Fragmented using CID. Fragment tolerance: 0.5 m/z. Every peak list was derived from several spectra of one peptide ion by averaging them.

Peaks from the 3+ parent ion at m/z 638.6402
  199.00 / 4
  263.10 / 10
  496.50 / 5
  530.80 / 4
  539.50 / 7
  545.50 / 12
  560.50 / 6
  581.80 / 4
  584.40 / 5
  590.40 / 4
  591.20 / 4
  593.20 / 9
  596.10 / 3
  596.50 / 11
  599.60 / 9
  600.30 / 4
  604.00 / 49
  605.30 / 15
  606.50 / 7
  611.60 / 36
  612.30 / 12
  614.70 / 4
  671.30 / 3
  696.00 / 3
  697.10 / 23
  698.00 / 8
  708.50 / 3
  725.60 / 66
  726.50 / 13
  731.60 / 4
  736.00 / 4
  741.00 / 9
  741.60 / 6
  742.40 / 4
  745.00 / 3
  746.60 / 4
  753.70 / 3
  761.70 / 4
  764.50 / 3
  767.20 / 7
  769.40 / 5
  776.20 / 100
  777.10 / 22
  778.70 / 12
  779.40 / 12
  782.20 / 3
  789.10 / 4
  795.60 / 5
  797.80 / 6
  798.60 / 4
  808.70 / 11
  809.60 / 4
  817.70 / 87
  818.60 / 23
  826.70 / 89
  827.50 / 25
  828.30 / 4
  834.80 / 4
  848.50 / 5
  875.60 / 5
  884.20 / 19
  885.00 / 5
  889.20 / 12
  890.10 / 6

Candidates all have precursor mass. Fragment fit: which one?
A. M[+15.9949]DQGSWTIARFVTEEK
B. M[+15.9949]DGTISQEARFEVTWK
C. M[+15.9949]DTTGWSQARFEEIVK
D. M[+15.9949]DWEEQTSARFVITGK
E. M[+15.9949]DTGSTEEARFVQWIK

The answer is C. Matched ions (b and y): 5 for A, 6 for B, 14 for C, 5 for D and 5 for E.

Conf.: confident
Ions assigned: 263.10 -> b2; 496.50 -> y8^2; 560.50 -> y9^2; 604.00 -> y10^2; 697.10 -> y11^2; 725.60 -> y12^2; 764.50 -> y6; 776.20 -> y13^2; 778.70 -> b13^2; 826.70 -> y14^2; 884.20 -> y15^2